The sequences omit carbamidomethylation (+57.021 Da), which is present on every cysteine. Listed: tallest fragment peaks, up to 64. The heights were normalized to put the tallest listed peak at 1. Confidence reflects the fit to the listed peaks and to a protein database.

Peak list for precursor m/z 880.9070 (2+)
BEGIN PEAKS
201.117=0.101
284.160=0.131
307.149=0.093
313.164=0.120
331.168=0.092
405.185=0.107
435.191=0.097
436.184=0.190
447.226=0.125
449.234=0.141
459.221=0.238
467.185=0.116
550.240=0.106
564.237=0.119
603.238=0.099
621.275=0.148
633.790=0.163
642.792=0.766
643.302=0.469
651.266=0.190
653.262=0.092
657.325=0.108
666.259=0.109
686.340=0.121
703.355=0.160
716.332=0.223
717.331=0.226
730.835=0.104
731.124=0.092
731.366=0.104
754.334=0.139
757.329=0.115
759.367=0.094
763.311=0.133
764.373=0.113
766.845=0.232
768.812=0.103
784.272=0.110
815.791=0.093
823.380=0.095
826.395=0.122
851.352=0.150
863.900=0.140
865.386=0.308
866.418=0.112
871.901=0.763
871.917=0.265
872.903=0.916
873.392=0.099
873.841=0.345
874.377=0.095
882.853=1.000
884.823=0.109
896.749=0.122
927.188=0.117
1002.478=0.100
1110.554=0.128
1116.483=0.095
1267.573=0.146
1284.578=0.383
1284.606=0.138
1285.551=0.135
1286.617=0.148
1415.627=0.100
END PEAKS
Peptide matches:
1. EVTFPANHTISQECK (confidence 99%)
Modifications: only the fixed ones
Calculated mass: 1759.8199 Da
Mass error: -11.6 ppm
Bond coverage: 8 of 14
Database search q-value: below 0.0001
Measured neutral mass: 1759.799 Da
Fragment annotation: 307.15 (y2+); 436.18 (y3+); 459.22 (b4-H2O+); 550.24 (y9-NH3++); 564.24 (y4+); 633.79 (y11-H2O++); 642.79 (y11++); 651.27 (y5+); 716.33 (y12++); 731.37 (a7+); 759.37 (b7+); 764.37 (y6+); 871.92 (precursor-H2O++); 1002.48 (y8+); 1110.55 (b10+); 1267.57 (y11-NH3+); 1284.61 (y11+)

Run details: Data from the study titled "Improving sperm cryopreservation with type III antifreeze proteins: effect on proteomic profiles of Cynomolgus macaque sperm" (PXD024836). Enzyme: trypsin. Spectra from timsTOF Pro.